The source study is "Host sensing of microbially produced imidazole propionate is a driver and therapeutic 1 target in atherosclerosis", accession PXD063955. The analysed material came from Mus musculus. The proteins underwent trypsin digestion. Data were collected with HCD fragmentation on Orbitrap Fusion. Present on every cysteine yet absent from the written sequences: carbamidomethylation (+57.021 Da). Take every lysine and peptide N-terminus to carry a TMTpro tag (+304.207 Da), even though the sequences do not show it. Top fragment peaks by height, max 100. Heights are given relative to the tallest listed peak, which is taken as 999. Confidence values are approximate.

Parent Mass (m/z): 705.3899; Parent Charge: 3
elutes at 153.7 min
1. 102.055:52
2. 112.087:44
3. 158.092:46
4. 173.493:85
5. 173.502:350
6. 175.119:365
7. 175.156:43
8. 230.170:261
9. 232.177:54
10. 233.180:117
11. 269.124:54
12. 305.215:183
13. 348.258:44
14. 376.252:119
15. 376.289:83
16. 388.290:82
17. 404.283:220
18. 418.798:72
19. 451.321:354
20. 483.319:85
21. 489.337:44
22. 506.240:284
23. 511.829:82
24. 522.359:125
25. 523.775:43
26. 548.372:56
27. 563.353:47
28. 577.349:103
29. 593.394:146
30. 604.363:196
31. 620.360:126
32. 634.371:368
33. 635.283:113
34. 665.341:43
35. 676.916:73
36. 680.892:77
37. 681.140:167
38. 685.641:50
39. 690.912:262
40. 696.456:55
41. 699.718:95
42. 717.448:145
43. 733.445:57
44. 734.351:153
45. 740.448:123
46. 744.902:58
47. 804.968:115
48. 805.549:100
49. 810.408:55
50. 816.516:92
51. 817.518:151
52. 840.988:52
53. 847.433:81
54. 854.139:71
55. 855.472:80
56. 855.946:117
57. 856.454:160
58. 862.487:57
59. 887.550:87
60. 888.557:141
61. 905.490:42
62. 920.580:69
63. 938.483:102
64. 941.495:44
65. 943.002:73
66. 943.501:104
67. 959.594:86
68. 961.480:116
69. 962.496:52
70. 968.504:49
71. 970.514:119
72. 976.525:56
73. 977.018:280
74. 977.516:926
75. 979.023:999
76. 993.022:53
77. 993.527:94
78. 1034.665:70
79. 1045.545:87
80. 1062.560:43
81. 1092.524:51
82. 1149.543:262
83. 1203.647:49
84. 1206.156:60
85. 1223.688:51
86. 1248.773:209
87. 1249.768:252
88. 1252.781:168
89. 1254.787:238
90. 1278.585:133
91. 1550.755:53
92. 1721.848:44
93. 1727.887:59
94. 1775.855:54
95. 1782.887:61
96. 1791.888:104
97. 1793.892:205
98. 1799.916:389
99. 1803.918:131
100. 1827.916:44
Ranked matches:
  VKEGMNIVEAMER (very high, 99%)
Calculated mass: 2113.1521 Da
Precursor error: -2.0 ppm
Backbone bonds with an ion: 10 of 12
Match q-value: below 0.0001
Source protein: Peptidyl-prolyl cis-trans isomerase A (Ppia, P17742)
Location: 132-144
Species: Mus musculus
What each peak is: immonium E 102.055, immonium R-NH3 112.087, y1-NH3 158.092, y1 175.119, tag ion 305.215, a1 376.289, b1 404.283, b2++ 418.798, b3++ 483.319, y4 506.240, b4++ 511.829, b5++ 577.349, b6++ 634.371, y5 635.283, b7++ 690.912, parent-NH3+++ 699.718, y6 734.351, b8++ 740.448, b9++ 804.968, y7 847.433, y12++ 855.946, y12++ iso1 856.454, y8 961.480, y9 1092.524, y10 1149.543, y11 1278.585
Probable co-eluting peptide: ALDLVAAK, 2+, precursor 704.95. Ions: y1 451.321, b2 489.337, y2 522.359, y3 593.394, b3 604.363, b4 717.448, y5 805.549, b5 816.516, b6 887.550, y6 920.580